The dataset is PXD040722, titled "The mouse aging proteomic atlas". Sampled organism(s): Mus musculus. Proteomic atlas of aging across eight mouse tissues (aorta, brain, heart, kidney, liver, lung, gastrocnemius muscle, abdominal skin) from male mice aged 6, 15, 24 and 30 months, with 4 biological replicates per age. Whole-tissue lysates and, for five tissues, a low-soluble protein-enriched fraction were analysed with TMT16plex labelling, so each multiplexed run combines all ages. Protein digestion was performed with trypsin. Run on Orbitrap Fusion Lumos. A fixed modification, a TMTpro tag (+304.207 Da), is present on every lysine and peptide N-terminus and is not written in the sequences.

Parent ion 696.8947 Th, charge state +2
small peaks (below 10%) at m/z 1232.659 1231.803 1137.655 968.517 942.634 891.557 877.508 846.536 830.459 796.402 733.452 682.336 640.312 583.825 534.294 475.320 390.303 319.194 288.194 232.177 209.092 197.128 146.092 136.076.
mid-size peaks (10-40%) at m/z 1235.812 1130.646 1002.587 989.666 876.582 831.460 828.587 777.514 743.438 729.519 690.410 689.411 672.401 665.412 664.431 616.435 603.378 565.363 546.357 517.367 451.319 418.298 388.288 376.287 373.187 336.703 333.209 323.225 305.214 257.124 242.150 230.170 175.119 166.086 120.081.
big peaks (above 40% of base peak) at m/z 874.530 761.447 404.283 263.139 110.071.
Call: LQGSALQQPF
Match confidence: very high
PTMs: only the fixed ones
Formula: C57[13C]7H102N14[15N]2O18
Monoisotopic mass: 1391.7734 Da
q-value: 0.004
Protein: Coiled-coil domain-containing protein 22 (Ccdc22, Q9JIG7)
Organism: Mus musculus
Specificity: one end was not made by the enzyme
Order not shown by the fragments: none
Ions assigned: imm F = 120.08, y_1 = 166.09, y_2 = 263.14, intact tag = 305.21, y_3-18 = 373.19, a_1 = 390.30, b_1 = 418.30, b_2 = 546.36, b_3 = 603.38, b_4-18 = 672.40, b_4 = 690.41, a_5 = 733.45, b_5-18 = 743.44, b_5 = 761.45, a_6 = 846.54, b_6 = 874.53, b_7 = 1002.59, b_8 = 1130.65